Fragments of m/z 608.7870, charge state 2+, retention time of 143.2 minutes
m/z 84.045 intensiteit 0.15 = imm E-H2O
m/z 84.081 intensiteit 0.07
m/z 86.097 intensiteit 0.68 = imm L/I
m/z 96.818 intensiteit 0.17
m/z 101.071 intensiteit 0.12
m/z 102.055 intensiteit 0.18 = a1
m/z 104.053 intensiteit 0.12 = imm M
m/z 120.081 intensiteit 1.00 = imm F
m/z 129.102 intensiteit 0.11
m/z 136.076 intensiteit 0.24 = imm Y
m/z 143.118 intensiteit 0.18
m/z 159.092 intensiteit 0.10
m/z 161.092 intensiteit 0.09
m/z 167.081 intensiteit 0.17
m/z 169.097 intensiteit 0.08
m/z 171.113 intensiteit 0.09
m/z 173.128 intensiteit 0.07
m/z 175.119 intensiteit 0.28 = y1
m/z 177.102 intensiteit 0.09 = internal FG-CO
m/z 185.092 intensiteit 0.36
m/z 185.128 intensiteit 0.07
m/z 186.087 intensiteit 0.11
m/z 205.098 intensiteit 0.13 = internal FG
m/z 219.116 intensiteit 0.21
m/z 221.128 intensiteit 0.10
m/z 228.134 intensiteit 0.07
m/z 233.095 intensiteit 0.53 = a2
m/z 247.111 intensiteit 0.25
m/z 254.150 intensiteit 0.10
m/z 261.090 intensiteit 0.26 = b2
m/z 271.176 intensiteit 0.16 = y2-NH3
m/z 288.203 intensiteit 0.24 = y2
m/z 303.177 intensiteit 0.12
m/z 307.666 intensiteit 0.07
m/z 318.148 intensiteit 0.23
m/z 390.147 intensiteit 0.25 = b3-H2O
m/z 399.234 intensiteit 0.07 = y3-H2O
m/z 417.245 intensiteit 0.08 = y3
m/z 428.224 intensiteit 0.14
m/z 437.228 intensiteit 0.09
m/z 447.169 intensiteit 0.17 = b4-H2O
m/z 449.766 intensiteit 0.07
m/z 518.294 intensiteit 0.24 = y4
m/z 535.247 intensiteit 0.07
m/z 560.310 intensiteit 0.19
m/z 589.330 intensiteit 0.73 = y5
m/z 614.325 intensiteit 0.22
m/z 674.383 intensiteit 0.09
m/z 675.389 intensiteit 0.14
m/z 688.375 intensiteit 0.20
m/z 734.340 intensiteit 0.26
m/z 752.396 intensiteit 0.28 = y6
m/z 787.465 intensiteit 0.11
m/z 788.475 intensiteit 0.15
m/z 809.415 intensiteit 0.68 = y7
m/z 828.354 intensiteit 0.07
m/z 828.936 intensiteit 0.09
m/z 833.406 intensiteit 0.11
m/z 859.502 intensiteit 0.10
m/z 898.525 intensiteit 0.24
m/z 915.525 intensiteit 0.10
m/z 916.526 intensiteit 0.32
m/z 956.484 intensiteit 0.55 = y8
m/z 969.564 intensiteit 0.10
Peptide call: EMFGYATELR (very strong)
Molecular formula: C54H81N13O17S
Mass error: +0.0 ppm
Share of listed intensity explained: 55%
Bonds covered: 8 of 9
Neutral mass: 1215.559 Da
Specificity: one end was not made by the enzyme
Order not shown by the fragments: E1-M2

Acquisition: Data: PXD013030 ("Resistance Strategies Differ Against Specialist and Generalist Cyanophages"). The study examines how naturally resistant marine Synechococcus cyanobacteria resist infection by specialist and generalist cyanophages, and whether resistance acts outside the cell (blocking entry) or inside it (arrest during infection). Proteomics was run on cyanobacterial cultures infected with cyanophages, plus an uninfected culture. Sample conditions: organism: Synechococcus; treatment: uninfected. Peptides were produced with trypsin as the protease. Recorded with HCD fragmentation (instrument: Q Exactive).